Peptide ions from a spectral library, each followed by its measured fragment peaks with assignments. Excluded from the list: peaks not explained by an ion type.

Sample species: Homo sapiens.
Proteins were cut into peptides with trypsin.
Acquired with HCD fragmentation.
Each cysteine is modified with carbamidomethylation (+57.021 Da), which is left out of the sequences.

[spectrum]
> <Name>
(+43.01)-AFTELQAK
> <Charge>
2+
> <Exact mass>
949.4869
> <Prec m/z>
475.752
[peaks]
	101.071[36] [imm Q]
	102.055[28] [imm E]
	115.050[101] [b1]
	120.081[999] [imm F]
	129.102[111] [y1-H2O]
	130.086[63] [y1-NH3]
	147.113[105] [y1]
	200.139[21] [y2-H2O]
	201.124[32] [y2-NH3]
	203.102[22] [int. TE-CO]
	218.150[108] [y2]
	221.128[111] [int. FT-CO]
	231.096[66] [int. TE]
	242.150[37] [int. LQ]
	249.124[56] [int. FT]
	262.118[72] [b2]
	328.198[50] [y3-H2O]
	329.180[53] [y3-NH3]
	344.183[34] [int. TEL]
	345.156[34] [b3-H2O]
	346.208[58] [y3]
	409.724[94] [y7-H2O²⁺]
	459.292[189] [y4]
	570.327[24] [y5-H2O]
	588.333[186] [y5]
	689.382[382] [y6]
	818.441[36] [y7-H2O]
	836.451[103] [y7]
Reliability: 99%